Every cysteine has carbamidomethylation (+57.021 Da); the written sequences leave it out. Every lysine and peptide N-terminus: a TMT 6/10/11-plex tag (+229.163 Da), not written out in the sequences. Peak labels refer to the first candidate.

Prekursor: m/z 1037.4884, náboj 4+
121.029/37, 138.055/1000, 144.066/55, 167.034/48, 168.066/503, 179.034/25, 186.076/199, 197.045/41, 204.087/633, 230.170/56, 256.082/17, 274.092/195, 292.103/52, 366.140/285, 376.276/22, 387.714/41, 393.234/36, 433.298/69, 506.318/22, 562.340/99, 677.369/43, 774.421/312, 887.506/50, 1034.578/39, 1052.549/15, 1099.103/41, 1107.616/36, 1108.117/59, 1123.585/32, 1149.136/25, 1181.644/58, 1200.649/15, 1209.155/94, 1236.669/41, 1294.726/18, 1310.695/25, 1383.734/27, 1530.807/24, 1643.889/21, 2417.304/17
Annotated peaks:
376.276	y1
433.298	y2
562.340	y3
774.421	y5
387.714	y5++
887.506	y6
1034.578	y7
1181.644	y8
1294.726	y9
393.234	b1
506.318	b2
1310.695	b10-NH3
138.055	HexNAc fragment
144.066	HexNAc fragment
168.066	HexNAc-2H2O
186.076	HexNAc-H2O
204.087	HexNAc
366.140	HexHexNAc
1107.616	Y0++
1209.155	Y1++
1383.734	Y2+Fuc++
2417.304	Y1
230.170	intact tag
1108.117	Y0++ M+1
Best candidate: YLGNATAIFFLPDEGK carrying about 1931 Da of N-glycan of unsettled composition, taking the precursor as the M+2 isotope peak
Reliability: probable, 90%
Precursor neutral mass: 4145.924 Da

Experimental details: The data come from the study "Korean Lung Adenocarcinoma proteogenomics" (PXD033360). The sample comes from Homo sapiens. Sample details: material: lung tissue; clinical group: never-smoker lung adenocarcinoma without EGFR or ALK alteration; extract: tryptic peptides, high-pH reversed-phase fraction, global proteome; fraction: 4. Protease used: trypsin. The measurements used Q Exactive as the mass spectrometer and HCD for fragmentation.